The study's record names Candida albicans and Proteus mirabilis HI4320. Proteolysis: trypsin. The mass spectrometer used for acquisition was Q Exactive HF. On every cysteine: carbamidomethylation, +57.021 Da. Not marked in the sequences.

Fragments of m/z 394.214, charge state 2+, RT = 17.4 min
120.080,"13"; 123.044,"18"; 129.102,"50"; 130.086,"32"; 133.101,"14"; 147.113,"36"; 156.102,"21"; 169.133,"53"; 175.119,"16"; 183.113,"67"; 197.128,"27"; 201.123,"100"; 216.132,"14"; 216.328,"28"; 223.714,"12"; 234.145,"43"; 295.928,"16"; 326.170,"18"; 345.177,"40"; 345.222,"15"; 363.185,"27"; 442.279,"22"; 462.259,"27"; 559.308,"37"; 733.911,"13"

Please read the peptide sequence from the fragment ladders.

Given a precursor m/z of 394.214 and a charge of 2+, the neutral mass equals 786.413 Da.

y series, reading in from the C-terminus, initial value water plus a proton (19.018):
y1 147.113: +128.095 = K
y2 234.145: +87.032 = S
y3 363.185: +129.040 = E
y4 462.259: +99.074 = V
y5 559.308: +97.049 = P
From the last y ion to the whole peptide (MH+): 228.11 = possibly D + L/I, or E + V, or M + P

Partial sequence: [228.11]PVESK.

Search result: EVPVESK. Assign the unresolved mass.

- EV: calculated 228.111, observed 228.11
The whole peptide comes to 786.412 Da, against 786.413 measured.

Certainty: secure, 99%
Peak annotations:
y1-H2O: 129.102
y1-NH3: 130.086
y1: 147.113
internal VP-CO: 169.133
internal VP: 197.128
a2: 201.123
y2-H2O: 216.132
y2: 234.145
b3: 326.170
y3-H2O: 345.177
y3: 363.185
y4: 462.259
y5: 559.308